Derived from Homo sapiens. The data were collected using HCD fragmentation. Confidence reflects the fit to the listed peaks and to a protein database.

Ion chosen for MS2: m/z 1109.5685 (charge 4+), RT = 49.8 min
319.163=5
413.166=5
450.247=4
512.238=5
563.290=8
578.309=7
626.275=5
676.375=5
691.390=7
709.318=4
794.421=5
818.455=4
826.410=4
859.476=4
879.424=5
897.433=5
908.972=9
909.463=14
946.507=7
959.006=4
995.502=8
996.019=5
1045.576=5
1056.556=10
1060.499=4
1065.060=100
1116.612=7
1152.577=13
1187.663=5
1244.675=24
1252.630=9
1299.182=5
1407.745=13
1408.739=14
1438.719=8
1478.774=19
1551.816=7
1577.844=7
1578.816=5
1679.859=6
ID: (carb)-KVQRLLQDYFNGRDLNKSINPDEAVAYGAAVQAAILMGDK
Probability: 0.90
Mods: carbamylation on the N-terminus; Calculated mass: 4434.2754 Da; Mass error: -6.9 ppm; Explained intensity: 40%; Organism: Homo sapiens
Ion assignments: 319.16 y3 | 413.17 PDEA internal | 512.24 PDEAV internal | 563.29 y5 | 676.38 y6 | 818.46 y8 | 946.51 y9 | 995.50 y20(2+) | 1045.58 y10 | 1116.61 y11 | 1152.58 y23(2+) | 1187.66 b9 | 1244.68 y13 | 1407.75 y14 | 1408.74 y14+i | 1478.77 y15 | 1577.84 y16